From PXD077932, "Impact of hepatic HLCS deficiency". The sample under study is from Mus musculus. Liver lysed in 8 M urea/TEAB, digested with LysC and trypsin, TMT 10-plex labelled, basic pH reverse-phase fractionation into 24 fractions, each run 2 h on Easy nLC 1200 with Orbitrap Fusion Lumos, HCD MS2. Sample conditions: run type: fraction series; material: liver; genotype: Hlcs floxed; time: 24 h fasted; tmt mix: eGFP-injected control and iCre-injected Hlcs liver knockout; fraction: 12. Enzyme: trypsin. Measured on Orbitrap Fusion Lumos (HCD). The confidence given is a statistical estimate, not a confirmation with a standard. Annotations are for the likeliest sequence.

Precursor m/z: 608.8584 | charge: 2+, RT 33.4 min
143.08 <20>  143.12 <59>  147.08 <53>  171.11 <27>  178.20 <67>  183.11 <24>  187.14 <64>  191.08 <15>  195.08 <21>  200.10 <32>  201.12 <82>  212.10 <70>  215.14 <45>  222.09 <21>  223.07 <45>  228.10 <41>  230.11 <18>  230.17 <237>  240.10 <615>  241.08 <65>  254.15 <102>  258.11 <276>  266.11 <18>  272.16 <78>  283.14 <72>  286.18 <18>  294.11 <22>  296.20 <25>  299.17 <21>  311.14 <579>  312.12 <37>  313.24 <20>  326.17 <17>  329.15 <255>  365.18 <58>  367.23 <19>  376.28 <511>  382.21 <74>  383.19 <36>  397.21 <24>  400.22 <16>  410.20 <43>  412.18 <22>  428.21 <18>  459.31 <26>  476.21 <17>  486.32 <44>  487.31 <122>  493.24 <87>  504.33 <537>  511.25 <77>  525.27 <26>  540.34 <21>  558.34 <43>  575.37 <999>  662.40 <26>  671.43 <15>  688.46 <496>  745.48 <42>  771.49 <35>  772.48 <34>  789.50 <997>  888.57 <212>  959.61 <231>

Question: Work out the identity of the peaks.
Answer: 575.37 y3 | 789.50 y5 | 240.10 b2-H2O | 311.14 b3-H2O | 504.33 y2 | 376.28 y1 | 688.46 y4 | 258.11 b2 | 329.15 b3 | 230.17 intact tag | 959.61 y7 | 888.57 y6 | 487.31 y2-NH3 | 254.15 int AVT-H2O | 201.12 int VT | 272.16 int AVT | 511.25 b5-H2O | 241.08 b2-NH3 | 187.14 int TL-CO | 143.12 int AV-CO | 215.14 int TL | 486.32 y2-H2O | 558.34 y3-NH3 | 410.20 b4-H2O | 312.12 b3-NH3 | 771.49 y5-H2O | 772.48 y5-NH3 | 200.10 int QA | 171.11 int AV | 183.11 int VT-H2O | 299.17 int QAV | 428.21 b4 | 230.11 a2 | 286.18 int TLA | 400.22 a4 | 671.43 y4-NH3

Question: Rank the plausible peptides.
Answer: EQAVTLAQK[+229.1629] [very strong, 99%]